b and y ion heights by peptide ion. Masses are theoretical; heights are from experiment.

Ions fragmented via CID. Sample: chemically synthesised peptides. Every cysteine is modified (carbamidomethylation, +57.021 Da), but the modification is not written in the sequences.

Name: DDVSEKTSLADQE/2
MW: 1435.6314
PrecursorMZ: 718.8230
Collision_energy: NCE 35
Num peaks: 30
231.061 2 b(2)
276.119 14 y(2)
330.130 14 b(3)
337.653 2 b(6)++
391.146 41 y(3)
417.162 9 b(4)
446.225 3 y(8)++
462.183 36 y(4)
488.235 3 b(9)++
523.754 5 b(10)++
546.204 16 b(5)
554.262 5 y(10)++
575.267 24 y(5)
581.267 22 b(11)++
603.796 19 y(11)++
645.296 87 b(12)++
661.310 4 y(12)++
662.299 21 y(6)
674.299 16 b(6)
763.347 23 y(7)
775.347 25 b(7)
862.379 26 b(8)
891.442 27 y(8)
975.463 85 b(9)
1020.484 18 y(9)
1046.500 100 b(10)
1107.516 39 y(10)
1161.527 44 b(11)
1206.585 1 y(11)
1289.586 9 b(12)

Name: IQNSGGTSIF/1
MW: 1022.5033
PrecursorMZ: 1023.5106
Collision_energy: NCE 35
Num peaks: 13
356.193 3 b(3)
443.225 5 b(4)
467.250 9 y(4)
500.246 4 b(5)
524.271 3 y(5)
557.268 1 b(6)
581.293 19 y(6)
658.315 12 b(7)
668.325 16 y(7)
745.348 24 b(8)
782.368 59 y(8)
858.432 100 b(9)
910.427 7 y(9)

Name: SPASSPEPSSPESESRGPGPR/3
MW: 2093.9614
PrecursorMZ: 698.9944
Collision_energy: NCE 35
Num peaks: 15
256.129 3 b(3)
343.161 2 b(4)
363.704 1 y(7)++
430.193 5 b(5)
471.741 1 y(9)++
584.789 3 y(11)++
628.305 1 y(12)++
656.289 2 b(7)
671.821 2 y(13)++
720.347 16 y(14)++
784.869 2 y(15)++
833.395 100 y(16)++
876.911 24 y(17)++
920.427 25 y(18)++
955.946 13 y(19)++

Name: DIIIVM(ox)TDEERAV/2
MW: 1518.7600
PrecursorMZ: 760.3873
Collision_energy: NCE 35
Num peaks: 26
229.118 4 b(2)
342.202 19 b(3)
345.224 8 y(3)
455.286 18 b(4)
474.267 10 y(4)
483.713 1 y(8)++
533.248 1 y(9)++
554.355 16 b(5)
589.790 6 y(10)++
603.310 8 y(5)
646.332 24 y(11)++
666.329 100 b(11)++
701.390 93 b(6)
702.874 65 y(12)++
718.337 10 y(6)
802.438 9 b(7)
819.384 14 y(7)
917.465 5 b(8)
966.420 28 y(8)
1046.507 7 b(9)
1065.488 32 y(9)
1175.550 10 b(10)
1178.572 18 y(10)
1291.656 3 y(11)
1331.651 8 b(11)
1402.688 2 b(12)